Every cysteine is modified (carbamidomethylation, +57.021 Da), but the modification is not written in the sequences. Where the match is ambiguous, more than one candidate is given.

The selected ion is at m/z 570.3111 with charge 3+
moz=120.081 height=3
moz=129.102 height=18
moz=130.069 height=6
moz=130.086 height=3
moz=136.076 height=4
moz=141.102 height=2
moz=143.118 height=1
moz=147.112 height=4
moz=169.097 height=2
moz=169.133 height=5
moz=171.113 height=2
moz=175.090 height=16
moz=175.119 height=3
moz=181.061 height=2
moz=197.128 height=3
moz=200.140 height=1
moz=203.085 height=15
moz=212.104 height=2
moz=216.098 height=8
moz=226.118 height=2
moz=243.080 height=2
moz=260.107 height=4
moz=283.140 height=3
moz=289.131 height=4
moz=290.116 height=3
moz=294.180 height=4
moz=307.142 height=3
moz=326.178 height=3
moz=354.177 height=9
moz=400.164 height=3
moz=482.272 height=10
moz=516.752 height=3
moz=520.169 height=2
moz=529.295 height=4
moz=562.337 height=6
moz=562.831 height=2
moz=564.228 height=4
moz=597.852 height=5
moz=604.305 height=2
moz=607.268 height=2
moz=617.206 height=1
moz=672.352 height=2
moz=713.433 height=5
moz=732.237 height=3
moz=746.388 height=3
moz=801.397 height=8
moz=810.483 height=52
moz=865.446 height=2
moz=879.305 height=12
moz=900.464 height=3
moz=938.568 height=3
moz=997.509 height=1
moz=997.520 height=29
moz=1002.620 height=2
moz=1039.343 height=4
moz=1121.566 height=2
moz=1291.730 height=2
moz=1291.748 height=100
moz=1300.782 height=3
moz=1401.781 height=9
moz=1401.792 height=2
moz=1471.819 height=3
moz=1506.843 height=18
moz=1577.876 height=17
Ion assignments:
- y13, 1291.748
- y7, 810.483
- y15, 1506.843
- y16, 1577.876
- a2, 175.090
- b2, 203.085
- internal PAGGAK, 482.272
- internal QPAG, 354.177
- internal SQ, 216.098
- y11++, 562.337
- y12++, 597.852
- y6, 713.433
- y1, 175.119
- b3, 290.116
- b4-H2O, 400.164
- internal PAGG, 283.140
- internal PA-CO, 141.102
- internal PA, 169.097
- y14-H2O, 1401.792
- internal QP, 226.118
- internal AK, 200.140
Rank 1: MASQPAGGAKPPTVQIR, probability 0.99
Mods: none; Matched intensity: 60%; Bonds covered: 9 of 16; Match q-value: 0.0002; Protein match: Ras-related protein RABD2b (RABD2B, Q9FPJ4); Position in protein: 173-189; Order not fixed by the main ion series: G7-K10, P12-I16

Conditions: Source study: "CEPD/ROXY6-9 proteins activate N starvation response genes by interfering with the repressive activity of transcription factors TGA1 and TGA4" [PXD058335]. Species: Arabidopsis thaliana. Experimental condition: strain: Col-0; material: root; treatment: biotin 150 µM, 1 h; extract: streptavidin pull-down of biotinylated proteins. The sample was digested using trypsin. Instrument for these spectra: Q Exactive HF. Processing: isotope clusters collapsed and converted to charge 1; other peaks left as measured.